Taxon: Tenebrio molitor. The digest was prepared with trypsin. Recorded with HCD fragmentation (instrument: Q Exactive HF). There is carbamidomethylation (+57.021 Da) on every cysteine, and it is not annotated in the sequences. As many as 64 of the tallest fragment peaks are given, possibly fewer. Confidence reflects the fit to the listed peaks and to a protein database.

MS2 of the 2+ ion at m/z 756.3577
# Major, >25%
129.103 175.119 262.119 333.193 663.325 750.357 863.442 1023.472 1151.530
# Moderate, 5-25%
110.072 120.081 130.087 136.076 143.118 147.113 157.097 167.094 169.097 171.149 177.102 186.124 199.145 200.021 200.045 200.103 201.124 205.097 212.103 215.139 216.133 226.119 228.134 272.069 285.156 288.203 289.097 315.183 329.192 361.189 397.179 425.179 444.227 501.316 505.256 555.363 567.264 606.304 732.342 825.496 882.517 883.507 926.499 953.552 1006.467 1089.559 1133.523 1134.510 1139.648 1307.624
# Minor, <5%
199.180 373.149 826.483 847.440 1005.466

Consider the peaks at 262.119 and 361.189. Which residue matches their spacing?
A gap of 99.070 fits valine (V), residue mass 99.068.

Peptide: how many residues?
Its length is 14 residues.

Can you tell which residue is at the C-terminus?
That is arginine (R).

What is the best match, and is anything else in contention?
GFGVQCLSGTGCLR (very high, 99%)

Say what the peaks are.
750.36: y7, 1023.47: y9, 1151.53: y10, 129.10: internal GV-CO, 262.12: b3, 863.44: y8, 663.33: y6, 333.19: a4, 175.12: y1, 567.26: y10-H2O²⁺, 177.10: a2, 1134.51: y10-NH3, 205.10: b2, 120.08: immonium F, 505.26: y4, 361.19: b4, 606.30: y5, 157.10: internal GV, 1307.62: y12, 228.13: internal VQ, 285.16: internal GVQ, 289.10: internal QC, 1133.52: y10-H2O, 201.12: internal LS, 288.20: y2, 732.34: y7-H2O, 1006.47: y9-H2O 13C, 1005.47: y9-H2O

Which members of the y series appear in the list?
y1, y2, y4, y5, y6, y7, y8, y9, y10 and y12.